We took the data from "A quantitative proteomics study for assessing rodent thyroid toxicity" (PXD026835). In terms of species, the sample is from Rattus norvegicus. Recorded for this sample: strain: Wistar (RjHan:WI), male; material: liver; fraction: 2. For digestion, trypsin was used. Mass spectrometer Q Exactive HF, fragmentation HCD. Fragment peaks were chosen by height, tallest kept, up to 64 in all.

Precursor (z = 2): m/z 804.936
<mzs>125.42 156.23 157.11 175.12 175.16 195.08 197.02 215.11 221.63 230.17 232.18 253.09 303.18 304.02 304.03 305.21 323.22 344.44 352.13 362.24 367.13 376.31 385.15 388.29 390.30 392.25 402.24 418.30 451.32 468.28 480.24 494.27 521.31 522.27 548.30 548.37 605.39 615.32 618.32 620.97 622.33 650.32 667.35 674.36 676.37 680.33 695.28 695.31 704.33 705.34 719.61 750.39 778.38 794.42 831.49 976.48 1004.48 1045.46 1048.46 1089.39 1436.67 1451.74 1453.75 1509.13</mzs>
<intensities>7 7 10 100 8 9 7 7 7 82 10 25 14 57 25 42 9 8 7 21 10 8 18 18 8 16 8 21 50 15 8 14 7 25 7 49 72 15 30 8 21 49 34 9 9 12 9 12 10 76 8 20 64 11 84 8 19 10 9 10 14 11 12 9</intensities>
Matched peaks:
451.32 y1 +K[+304.2071]
548.37 y2 +P
605.39 y3 +G
831.49 y5 +PE
362.24 b1 +[+304.2071]-G
522.27 b2 +C[+57.0215]
650.32 b3 +Q
778.38 b4 +Q
1004.48 b6 +PE
615.32 y8-H2O 2+
494.27 a2
622.33 a3
750.39 a4
976.48 a6
305.21 tag ion
Match: [+304.2071]-GC[+57.0215]QQPEGPK[+304.2071]
Posterior probability: 99%
Modified residues: a TMTpro tag on the N-terminus, carbamidomethylation on C2 and a TMTpro tag on K9
Calculated monoisotopic mass: 1607.8587 Da
Share of listed intensity explained: 39%
Bonds covered: 7 of 8
From protein: Receptor protein-tyrosine kinase (Egfr, A0ABK0LZB0)
Protein positions: 640-648
Taxon: Rattus norvegicus
Neutral mass: 1607.857 Da
Order taken from the database: P5-E6